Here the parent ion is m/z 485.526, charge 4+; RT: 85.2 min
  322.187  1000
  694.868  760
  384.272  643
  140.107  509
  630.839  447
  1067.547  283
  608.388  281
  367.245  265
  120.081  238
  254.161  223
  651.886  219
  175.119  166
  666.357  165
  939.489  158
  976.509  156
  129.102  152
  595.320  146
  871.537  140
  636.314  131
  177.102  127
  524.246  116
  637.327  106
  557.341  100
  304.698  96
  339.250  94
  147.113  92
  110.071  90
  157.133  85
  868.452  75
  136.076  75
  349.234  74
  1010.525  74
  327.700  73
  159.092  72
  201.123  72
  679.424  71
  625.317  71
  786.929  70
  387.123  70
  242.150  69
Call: RPIK(+56.03)GAAGRPLELSDFR
Estimated confidence: high, 90%
Competing matches: -
Explained intensity: 62%
Bonds covered: 11 of 16
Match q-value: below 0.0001
Protein match: Lamina-associated polypeptide 2, isoforms beta/gamma (TMPO, P42167)
Protein positions: 365-381
Taxon: Homo sapiens
Neutral mass: 1938.075 Da
Annotated peaks:
ion	m/z
immonium F	120.08
y1	175.12
LS internal	201.12
K(+56.03)G internal	242.15
b2	254.16
b5^2	304.70
y2	322.19
a3	339.25
b3-H2O	349.23
b3	367.25
y4	524.25
y10^2	595.32
b5	608.39
y11^2	630.84
y5	637.33
b12^2	651.89
y12^2	666.36
b6	679.42
y13^2	694.87
y14^2	786.93
y8	976.51

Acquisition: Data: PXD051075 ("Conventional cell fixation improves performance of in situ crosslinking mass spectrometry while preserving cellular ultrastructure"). Species listed for the study: Escherichia coli and Homo sapiens. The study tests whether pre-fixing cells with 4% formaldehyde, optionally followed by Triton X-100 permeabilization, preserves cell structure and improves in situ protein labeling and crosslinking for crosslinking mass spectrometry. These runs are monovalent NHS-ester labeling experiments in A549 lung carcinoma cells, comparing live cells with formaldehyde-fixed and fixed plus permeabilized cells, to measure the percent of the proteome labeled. The sample: strain: A549; material: cells; treatment: 4% formaldehyde fixation; dose: 1 mM labeling reagent; time: 30 min labeling; medium: Ham's F-12K with 10% FBS. The digesting enzyme was trypsin. MS2 spectra: HCD, acquired on Orbitrap Eclipse.